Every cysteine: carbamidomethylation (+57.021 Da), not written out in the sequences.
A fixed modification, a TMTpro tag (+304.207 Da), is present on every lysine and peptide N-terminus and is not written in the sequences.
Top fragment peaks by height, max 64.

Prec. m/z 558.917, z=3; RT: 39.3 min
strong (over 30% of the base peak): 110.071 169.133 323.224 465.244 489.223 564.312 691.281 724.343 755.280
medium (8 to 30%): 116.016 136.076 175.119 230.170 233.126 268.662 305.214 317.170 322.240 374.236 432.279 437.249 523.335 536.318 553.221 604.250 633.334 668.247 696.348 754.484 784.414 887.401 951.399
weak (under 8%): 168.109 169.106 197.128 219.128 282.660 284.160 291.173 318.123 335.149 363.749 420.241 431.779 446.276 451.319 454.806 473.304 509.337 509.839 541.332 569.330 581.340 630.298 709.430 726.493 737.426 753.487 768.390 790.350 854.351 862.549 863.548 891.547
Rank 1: CVCPVSN(+0.98)AM(+15.99)CR
Posterior probability: 0.99
Also possible: nothing close
Modified residues: deamidation on N7 and oxidation on M9; Elemental formula: C59[13C]7H112N18[15N]2O22S4; Calculated monoisotopic mass: 1673.7318 Da; Cleavages seen: 9 of 10; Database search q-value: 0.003; Protein match: EGF-containing fibulin-like extracellular matrix protein 1 (EFEMP1, Q12805); Position in protein: 377-387; Organism: Homo sapiens; Measured neutral mass: 1673.729 Da
Assigned peaks: 175.12 is y1+, 284.16 is int(PVS), 305.21 is intact tag, 318.12 is y2-NH3+, 335.15 is y2+, 437.25 is a1+, 465.24 is b1+, 489.22 is y4-CH4SO+, 536.32 is a2+, 553.22 is y4+, 564.31 is b2+, 604.25 is y5-CH4SO+, 668.25 is y5+, 691.28 is y6-CH4SO+, 696.35 is a3+, 724.34 is b3+, 755.28 is y6+, 790.35 is y7-CH4SO+, 854.35 is y7+, 887.40 is y8-CH4SO+, 951.40 is y8+

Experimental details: Species sampled: Homo sapiens. Proteolysis was carried out with trypsin. Run on Orbitrap Exploris 480, fragmented with HCD.